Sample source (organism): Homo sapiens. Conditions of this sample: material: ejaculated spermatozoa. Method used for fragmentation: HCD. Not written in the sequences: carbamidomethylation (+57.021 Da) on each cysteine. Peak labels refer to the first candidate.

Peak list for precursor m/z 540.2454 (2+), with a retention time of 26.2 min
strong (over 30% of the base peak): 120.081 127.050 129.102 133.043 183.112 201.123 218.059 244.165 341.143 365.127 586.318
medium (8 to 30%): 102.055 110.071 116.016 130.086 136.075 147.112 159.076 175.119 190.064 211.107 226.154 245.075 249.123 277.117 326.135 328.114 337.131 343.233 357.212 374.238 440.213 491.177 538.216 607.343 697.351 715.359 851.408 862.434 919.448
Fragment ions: 102.06 (imm(E)); 120.08 (imm(F)); 129.10 (y1-H2O); 130.09 (y1-NH3); 133.04 (a1); 147.11 (y1); 190.06 (a2); 218.06 (b2); 249.12 (internal-FE-CO); 277.12 (internal-FE); 337.13 (a3); 341.14 (internal-PDQ); 357.21 (y3-NH3); 365.13 (b3); 374.24 (y3); 440.21 (internal-PDQV); 586.32 (y5); 697.35 (y6-H2O); 715.36 (y6); 862.43 (y7); 919.45 (y8)
Peptide matches:
* CGFEPDQVK - very high, 99%
Formula: C46H70N12O16S | Calculated mass: 1078.4753 Da | Intensity explained: 57% | Cleavages seen: 6 of 8 | Order not fixed by the main ion series: P5-D6, Q7-V8